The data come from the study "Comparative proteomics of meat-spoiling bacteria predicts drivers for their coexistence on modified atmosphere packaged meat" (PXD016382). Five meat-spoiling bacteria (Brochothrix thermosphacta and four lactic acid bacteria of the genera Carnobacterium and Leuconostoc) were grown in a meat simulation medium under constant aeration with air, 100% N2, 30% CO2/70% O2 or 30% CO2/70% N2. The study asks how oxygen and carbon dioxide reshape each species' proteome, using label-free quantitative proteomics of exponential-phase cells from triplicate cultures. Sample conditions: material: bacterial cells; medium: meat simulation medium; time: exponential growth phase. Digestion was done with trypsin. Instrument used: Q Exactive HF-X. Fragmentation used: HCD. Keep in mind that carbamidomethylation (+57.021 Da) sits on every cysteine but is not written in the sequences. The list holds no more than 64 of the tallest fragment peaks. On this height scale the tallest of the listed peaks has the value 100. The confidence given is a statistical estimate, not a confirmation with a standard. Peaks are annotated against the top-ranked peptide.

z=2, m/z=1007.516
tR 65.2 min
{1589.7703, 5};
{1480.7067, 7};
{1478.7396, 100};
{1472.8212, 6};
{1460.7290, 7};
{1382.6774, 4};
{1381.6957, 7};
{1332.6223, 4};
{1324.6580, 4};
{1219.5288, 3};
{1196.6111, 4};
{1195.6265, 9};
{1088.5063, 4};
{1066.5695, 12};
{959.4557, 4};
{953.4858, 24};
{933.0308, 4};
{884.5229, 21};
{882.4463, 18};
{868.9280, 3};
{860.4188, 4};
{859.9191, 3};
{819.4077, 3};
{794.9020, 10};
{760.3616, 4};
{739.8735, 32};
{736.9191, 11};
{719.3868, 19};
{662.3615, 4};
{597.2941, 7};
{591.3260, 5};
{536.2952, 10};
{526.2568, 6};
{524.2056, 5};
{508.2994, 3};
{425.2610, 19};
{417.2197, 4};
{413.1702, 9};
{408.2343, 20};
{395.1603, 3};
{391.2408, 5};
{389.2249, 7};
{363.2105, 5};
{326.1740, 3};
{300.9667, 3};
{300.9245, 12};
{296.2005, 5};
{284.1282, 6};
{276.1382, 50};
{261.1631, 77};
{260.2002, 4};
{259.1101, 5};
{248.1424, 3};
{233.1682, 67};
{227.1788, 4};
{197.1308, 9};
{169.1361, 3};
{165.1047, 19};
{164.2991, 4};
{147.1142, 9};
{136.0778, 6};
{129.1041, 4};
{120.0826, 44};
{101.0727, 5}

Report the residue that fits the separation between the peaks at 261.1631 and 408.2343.
The peaks are 147.0712 apart, matching phenylalanine (F) with residue mass 147.0684.

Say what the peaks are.
| m/z | ion |
|---|---|
| 147.1142 | y1 +K |
| 260.2002 | y2 +L |
| 391.2408 | y3 +M |
| 591.3260 | y5 +AE |
| 662.3615 | y6 +A |
| 719.3868 | y7 +G |
| 882.4463 | y8 +Y |
| 953.4858 | y9 +A |
| 1066.5695 | y10 +I |
| 1195.6265 | y11 +E |
| 1324.6580 | y12 +E |
| 1381.6957 | y13 +G |
| 1478.7396 | y14 +P |
| 739.8735 | y14²⁺ |
| 261.1631 | b2 +FI |
| 408.2343 | b3 +F |
| 536.2952 | b4 +Q |
| 819.4077 | b7 +PGE |
| 129.1041 | y1-H2O |
| 1460.7290 | y14-H2O |
| 1589.7703 | y15-NH3 |
| 794.9020 | y15-H2O²⁺ |
| 868.9280 | y16-NH3²⁺ |
| 233.1682 | a2 |
| 508.2994 | a4 |
| 248.1424 | internal-FQ-CO |
| 276.1382 | internal-FQ |
| 284.1282 | internal-PGE |
| 389.2249 | internal-IFQ |
| 413.1702 | internal-PGEE |
| 526.2568 | internal-PGEEI |
| 597.2941 | internal-PGEEIA |
| 101.0727 | Imm-Q |
| 120.0826 | Imm-F |
| 136.0778 | Imm-Y |

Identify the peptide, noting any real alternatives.
FIFQPGEEIAYGAAEMLK - 0.99

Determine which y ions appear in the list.
y1, y2, y3, y5, y6, y7, y8, y9, y10, y11, y12, y13 and y14.

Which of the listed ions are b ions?
b2, b3, b4 and b7.